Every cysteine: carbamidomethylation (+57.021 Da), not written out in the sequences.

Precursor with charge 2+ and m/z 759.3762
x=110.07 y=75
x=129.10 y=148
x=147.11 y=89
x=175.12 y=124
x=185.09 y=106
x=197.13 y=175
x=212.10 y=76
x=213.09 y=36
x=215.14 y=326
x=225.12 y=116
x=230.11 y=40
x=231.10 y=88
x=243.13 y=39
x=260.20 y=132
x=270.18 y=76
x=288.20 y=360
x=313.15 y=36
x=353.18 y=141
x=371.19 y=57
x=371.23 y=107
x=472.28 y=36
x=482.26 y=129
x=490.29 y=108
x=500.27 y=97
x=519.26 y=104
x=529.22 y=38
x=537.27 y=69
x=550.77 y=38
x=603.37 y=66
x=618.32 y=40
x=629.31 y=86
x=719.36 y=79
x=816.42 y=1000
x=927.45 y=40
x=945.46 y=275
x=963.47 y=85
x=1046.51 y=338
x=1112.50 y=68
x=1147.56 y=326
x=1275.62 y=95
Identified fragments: 175.12 (y1 +R), 288.20 (y2 +L), 618.32 (y5 +SQD), 719.36 (y6 +T), 816.42 (y7 +P), 945.46 (y8 +E), 1046.51 (y9 +T), 1147.56 (y10 +T), 1275.62 (y11 +Q), 243.13 (b2 +EI), 371.19 (b3 +Q), 927.45 (y8-H2O), 629.31 (y11-H2O++), 225.12 (b2-H2O), 353.18 (b3-H2O), 215.14 (a2), 212.10 (int QT-H2O), 213.09 (int TE-H2O), 230.11 (int QT), 231.10 (int TE), 529.22 (int PTSQD)
What it could be:
#1 EIQTTEPTSQDLR, probability 0.99
Elemental formula: C62H104N18O26
Monoisotopic mass: 1516.7369 Da
Bonds covered: 9 of 12
Protein match: ADP-ribosylation factor GTPase-activating protein AGD12,Probable ADP-ribosylation factor GTPase-activating protein AGD13 (MEDL_34579, A0A8S3ST70)
Position in protein: 326-338
Protein's organism: Mytilus edulis
Observed mass: 1516.738 Da

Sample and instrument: Sample species: Mytilus edulis. Recorded for this sample: material: digestive gland mitochondria; extract: phosphoprotein enrichment; treatment: hypoxia-reoxygenation (10 min anoxia, 15 min reoxygenation). Digestion was done with trypsin. Measurements were performed with Q Exactive as the instrument.